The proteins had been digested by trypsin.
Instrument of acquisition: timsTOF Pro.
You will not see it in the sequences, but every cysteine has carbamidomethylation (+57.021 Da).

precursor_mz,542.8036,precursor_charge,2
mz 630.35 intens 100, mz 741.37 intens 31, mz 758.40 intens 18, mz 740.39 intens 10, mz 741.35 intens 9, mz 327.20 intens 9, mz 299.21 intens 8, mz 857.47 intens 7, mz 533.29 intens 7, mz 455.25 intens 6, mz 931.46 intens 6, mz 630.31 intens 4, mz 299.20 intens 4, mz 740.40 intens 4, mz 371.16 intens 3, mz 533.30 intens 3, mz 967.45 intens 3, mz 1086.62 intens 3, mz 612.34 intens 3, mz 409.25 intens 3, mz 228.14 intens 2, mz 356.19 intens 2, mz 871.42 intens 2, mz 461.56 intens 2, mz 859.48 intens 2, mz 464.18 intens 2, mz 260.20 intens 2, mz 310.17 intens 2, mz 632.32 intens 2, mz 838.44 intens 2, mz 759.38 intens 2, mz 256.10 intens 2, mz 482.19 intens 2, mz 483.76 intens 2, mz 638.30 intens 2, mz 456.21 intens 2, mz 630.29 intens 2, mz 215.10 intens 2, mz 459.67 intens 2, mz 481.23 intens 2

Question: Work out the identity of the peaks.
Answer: 260.20 y2; 533.29 y5; 630.35 y6; 758.40 y7; 857.47 y8; 327.20 b4; 612.34 y6-18; 740.39 y7-18; 741.37 y7-17; 299.21 a4; 371.16 internal-PGES

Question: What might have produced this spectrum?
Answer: GGLVQPGESLK (0.99)

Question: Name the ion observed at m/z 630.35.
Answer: The peak at m/z 630.35 belongs to y6, i.e. the last 6 residues (PGESLK), charge 1+.

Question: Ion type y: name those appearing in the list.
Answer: y2, y5, y6, y7 and y8.